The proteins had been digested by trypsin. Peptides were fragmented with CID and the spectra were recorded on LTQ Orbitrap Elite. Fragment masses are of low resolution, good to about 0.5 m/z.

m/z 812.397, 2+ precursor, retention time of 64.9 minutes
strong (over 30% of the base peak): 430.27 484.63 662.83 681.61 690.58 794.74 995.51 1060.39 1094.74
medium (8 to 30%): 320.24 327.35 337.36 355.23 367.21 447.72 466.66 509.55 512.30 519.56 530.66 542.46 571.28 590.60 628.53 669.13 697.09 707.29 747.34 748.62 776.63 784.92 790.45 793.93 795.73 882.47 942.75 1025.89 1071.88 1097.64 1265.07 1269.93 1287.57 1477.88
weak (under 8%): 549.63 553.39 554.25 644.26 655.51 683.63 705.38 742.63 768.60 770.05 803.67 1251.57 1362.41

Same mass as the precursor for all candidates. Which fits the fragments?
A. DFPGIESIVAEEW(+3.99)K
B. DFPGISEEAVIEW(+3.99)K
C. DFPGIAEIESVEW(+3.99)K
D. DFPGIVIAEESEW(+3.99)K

Answer D: DFPGIVIAEESEW(+3.99)K.

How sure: 90%
Interpreted peaks: 681.61 = y12(2+) | 1094.74 = y9 | 995.51 = y8 | 337.36 = y2 | 1477.88 = b13 | 530.66 = b5 | 1071.88 = b10 | 942.75 = b9 | 320.24 = y2-17 | 512.30 = b5-18 | 1287.57 = b12 | 882.47 = y7 | 553.39 = y4 | 742.63 = b7 | 803.67 = prec-18(2+) | 554.25 = y4 isotope